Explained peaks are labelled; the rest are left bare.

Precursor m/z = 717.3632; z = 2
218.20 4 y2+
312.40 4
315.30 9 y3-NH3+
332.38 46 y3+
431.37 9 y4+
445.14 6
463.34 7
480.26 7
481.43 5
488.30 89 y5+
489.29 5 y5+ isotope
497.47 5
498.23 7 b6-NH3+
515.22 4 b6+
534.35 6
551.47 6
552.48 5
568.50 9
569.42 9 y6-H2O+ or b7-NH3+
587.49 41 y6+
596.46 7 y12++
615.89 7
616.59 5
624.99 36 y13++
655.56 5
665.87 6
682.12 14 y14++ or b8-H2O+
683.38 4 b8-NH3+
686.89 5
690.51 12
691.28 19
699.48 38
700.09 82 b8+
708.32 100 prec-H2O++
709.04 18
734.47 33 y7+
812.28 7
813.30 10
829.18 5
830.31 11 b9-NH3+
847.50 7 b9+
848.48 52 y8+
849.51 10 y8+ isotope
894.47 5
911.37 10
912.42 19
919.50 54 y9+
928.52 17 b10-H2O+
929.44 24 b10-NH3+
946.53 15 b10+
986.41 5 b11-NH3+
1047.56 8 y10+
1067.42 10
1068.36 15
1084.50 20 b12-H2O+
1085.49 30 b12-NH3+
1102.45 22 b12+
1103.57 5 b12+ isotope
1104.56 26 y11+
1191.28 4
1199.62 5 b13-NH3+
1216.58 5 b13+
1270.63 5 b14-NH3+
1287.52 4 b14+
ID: ANGSGQANFVGVNAK
Estimated confidence: 99%
Modifications: none
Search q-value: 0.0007
Source protein: Lysine-specific metallo-endopeptidase domain-containing protein (M408DRAFT_53544, A0A0C3AFP3)
Residues: 54-68
Precursor neutral mass: 1432.712 Da

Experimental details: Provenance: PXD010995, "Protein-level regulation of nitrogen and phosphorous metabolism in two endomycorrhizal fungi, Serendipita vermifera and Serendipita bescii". Biological source: Serendipita vermifera MAFF 305830. The study characterises how two endomycorrhizal Serendipitaceae fungi, Serendipita vermifera and Serendipita bescii, respond at the protein level to nitrogen or phosphorus starvation in vitro. Each fungus was grown in control, nitrogen-starved and phosphorus-starved conditions in biological triplicate, and the culture supernatant proteome was profiled, mostly with duplicate injections. Sample details: method: 2D LC-MS/MS, LTQ Orbitrap. The protease used was trypsin. Fragment tolerance: 0.5 m/z.